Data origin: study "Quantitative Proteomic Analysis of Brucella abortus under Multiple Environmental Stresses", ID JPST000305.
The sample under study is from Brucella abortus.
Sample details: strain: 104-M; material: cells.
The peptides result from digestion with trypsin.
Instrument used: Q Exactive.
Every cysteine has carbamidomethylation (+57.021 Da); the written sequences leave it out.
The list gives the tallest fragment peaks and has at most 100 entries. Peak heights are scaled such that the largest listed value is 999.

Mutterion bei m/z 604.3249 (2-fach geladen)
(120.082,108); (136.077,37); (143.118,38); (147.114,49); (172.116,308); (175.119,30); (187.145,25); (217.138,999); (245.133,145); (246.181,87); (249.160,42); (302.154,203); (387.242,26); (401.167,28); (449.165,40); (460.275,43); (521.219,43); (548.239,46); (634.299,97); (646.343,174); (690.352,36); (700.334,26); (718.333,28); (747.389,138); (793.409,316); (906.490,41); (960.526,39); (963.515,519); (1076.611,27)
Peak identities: 120.08: immonium F | 147.11: y1 | 217.14: a2 | 245.13: b2 | 246.18: y2 | 302.15: b3 | 401.17: int. GEDV | 449.17: int. FGED | 460.28: y4 | 646.34: y6 | 793.41: y7 | 906.49: y8 | 963.52: y9 | 1076.61: y10
Putative peptide: MIGLFGEDVVK
ID confidence: secure
Molecular formula: C55H90N12O16S; Error: +2.8 ppm; Explained intensity: 74%; Bond coverage: 8 of 10; Protein: Hydantoinase/oxoprolinase family protein (BruAb2_0548, Q578G9); Position in protein: 896-906; Measured neutral mass: 1206.635 Da